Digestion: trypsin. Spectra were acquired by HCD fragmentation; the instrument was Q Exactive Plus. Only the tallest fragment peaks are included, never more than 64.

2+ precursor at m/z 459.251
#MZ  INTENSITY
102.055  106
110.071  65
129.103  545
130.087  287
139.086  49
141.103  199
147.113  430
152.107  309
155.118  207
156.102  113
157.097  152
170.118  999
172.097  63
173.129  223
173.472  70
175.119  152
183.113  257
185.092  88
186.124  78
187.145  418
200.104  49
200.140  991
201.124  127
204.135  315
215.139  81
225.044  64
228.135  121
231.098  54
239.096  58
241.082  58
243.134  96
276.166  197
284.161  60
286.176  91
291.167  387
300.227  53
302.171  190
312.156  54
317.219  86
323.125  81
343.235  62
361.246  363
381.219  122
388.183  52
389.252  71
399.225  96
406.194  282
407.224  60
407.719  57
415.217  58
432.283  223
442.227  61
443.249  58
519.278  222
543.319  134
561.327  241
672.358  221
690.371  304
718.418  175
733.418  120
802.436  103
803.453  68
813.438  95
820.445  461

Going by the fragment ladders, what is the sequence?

The 2+ precursor ion, m/z 459.251, has neutral mass 916.487 Da.

y series, read from the C-terminus, beginning at water plus a proton (19.018):
y1 147.113: +128.095 = K
y2 204.135: +57.022 = G
y3 291.167: +87.032 = S
y4 406.194: +115.027 = D
y5 519.278: +113.084 = L/I
y? 733.418: +214.140 = possibly L/I + T
y? 820.445: +87.027 = S
Gap between the last y ion and the whole peptide (MH+): 97.05 = P

Reading from the N-terminal end, the b series starts at a proton (1.007):
b2 185.092: +184.085 = possibly P + S
b? 399.225: +214.133 = possibly L/I + T

Sequence with mass gaps: PS{214.133}LDSGK. L is written for L/I.

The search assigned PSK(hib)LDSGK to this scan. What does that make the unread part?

214.133 Da is K(hib), whose residues add up to 214.132.
Calculated mass 916.487 Da; observed 916.487 Da.

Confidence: high, 90%
Peak assignments: 129.103 is y1-H2O+, 130.087 is y1-NH3+, 147.113 is y1+, 157.097 is a2+, 185.092 is b2+, 186.124 is y2-H2O+, 204.135 is y2+, 291.167 is y3+, 381.219 is b3-H2O+, 388.183 is y4-H2O+, 399.225 is b3+, 406.194 is y4+, 443.249 is int. K(hib)LD, 519.278 is y5+, 733.418 is y6+, 802.436 is y7-H2O+, 820.445 is y7+